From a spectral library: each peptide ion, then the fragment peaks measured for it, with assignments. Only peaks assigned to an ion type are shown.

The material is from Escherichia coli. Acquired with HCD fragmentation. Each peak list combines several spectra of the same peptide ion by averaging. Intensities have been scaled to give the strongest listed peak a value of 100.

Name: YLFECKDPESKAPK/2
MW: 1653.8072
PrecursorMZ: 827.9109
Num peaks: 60
101.108 5 immonium K
102.055 2 immonium E
120.081 45 immonium F
129.102 68 y1-H2O
130.086 11 y1-NH3
136.076 100 immonium Y
141.102 5 int(AP-CO)
147.113 28 y1
169.097 6 int(AP)
198.124 2 int(SK-H2O)
199.108 6 int(PE-CO)
213.087 2 int(DP)
215.049 2 int(EC-H2O)
216.134 15 int(SK)
226.155 23 y2-H2O
227.103 11 int(PE)
227.139 2 y2-NH3
232.111 14 int(CK)
233.059 2 int(EC)
233.165 9 int(LF-CO)
244.129 3 int(KD)
244.166 89 y2
249.124 14 int(FE-CO)
249.160 98 a2
261.160 7 int(LF)
269.161 5 int(SKA-H2O)
277.119 22 int(FE)
277.155 57 b2
287.171 2 int(SKA)
297.192 2 y3-H2O
314.135 9 int(PES)
315.203 21 y3
342.130 6 int(DPE)
343.143 2 int(ECK-H2O)
347.138 8 int(CKD)
361.154 2 int(ECK)
380.127 10 int(FEC)
390.203 2 int(LFE)
424.222 13 b3
429.162 5 int(DPES)
442.230 23 int(PESK)
443.298 4 y4
476.181 6 int(ECKD)
508.223 2 int(FECK)
530.330 11 y5
551.782 3 y10++
553.266 4 b4
656.275 2 b5
689.837 6 y12++
746.378 2 y13++
756.427 48 y7
871.453 10 y8
881.386 5 b7-H2O
899.397 16 b7
999.545 5 y9
1102.557 9 y10
1231.596 6 y11
1378.663 6 y12
1393.637 2 b12-H2O
1411.649 3 b12
Confidence in the match: 0.99

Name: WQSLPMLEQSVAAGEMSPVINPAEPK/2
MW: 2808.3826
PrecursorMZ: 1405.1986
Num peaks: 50
129.102 13 y1-H2O
130.087 4 y1-NH3
147.113 9 y1
159.092 46 immonium W
169.097 8 int(PA)
197.128 5 int(PV)
201.105 9 int(PM-CO)
212.103 7 int(NP)
216.098 4 int(QS)
226.155 12 y2-H2O
229.100 24 int(PM)
243.134 5 int(LE)
244.166 70 y2
283.140 5 int(NPA)
298.118 18 b2-NH3
315.145 53 b2
355.198 22 y3-H2O
371.192 6 int(LEQ)
373.209 7 y3
384.166 45 b3-H2O
402.177 35 b3
412.181 21 int(NPAE)
429.216 4 int(SLPM)
471.227 37 int(PMLE)
497.249 25 b4-H2O
541.299 100 y5
599.286 37 int(PMLEQ)
637.332 4 y6-H2O
638.316 7 y6-NH3
655.341 58 y6
686.320 12 int(PMLEQS)
725.342 6 b6-H2O
768.427 18 y7
838.420 11 b7-H2O
964.548 43 y9
967.479 6 b8-H2O
985.490 4 b8
1051.579 24 y10
1095.533 4 b9-H2O
1182.616 19 y11
1311.657 8 y12
1368.683 45 y13
1439.720 30 y14
1510.758 44 y15
1609.818 11 y16
1696.858 15 y17
1807.905 6 y18-NH3
1824.930 6 y18
1953.975 8 y19
2295.132 9 y22
Confidence in the match: 0.99